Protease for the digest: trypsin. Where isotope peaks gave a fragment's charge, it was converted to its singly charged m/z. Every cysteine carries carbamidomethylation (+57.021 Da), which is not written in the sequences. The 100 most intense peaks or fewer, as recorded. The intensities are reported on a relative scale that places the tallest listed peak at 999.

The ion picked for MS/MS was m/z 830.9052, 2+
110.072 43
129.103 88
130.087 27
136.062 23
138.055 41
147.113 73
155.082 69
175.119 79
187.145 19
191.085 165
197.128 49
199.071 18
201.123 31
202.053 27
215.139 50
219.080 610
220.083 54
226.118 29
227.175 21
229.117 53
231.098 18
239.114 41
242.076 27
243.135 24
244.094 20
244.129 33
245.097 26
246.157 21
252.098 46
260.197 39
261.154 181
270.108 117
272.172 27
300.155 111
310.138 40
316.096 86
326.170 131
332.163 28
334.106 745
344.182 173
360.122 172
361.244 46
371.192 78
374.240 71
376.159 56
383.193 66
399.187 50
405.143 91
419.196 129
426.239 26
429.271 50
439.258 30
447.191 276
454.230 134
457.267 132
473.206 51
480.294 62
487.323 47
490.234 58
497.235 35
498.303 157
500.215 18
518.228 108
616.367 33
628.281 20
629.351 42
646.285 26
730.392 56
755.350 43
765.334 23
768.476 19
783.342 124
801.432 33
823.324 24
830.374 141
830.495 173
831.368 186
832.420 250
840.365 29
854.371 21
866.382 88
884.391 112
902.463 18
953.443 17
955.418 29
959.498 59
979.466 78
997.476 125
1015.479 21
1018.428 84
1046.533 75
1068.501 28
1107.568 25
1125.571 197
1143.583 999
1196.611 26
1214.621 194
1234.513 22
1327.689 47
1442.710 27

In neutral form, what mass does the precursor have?
Using (m/z − 1.00728) × 2, the mass is 1659.796 Da.

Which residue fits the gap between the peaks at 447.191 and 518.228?
Gap of 71.037 observed, consistent with residue mass 71.037 for alanine (A).

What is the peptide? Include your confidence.
M(ox)ADLAPSGTATMHTIK
Assignment confidence: very high

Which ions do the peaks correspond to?
1143.583 y11, 334.106 b3, 219.080 b2, 447.191 b4, 1125.571 y11-H2O, 1214.621 y12, 191.085 a2, 498.303 y4, 454.230 b5-CH4SO, 419.196 a4, 270.108 b3-CH4SO, 300.155 int. ADL, 518.228 b5, 129.103 y1-H2O, 316.096 b3-H2O, 371.192 int. ADLA, 1046.533 y10, 147.113 y1, 155.082 b2-CH4SO, 383.193 b4-CH4SO, 480.294 y4-H2O, 959.498 y9, 490.234 a5, 730.392 y6, 220.083 b2 M+1, 229.117 int. DL, 215.139 int. TI, 197.128 int. TI-H2O, 361.244 y3, 110.072 imm(H), 239.114 int. HT, 260.197 y2, 801.432 y7, 201.123 int. DL-CO, 130.087 y1-NH3, 1196.611 y12-H2O, 187.145 int. TI-CO, 500.215 b5-H2O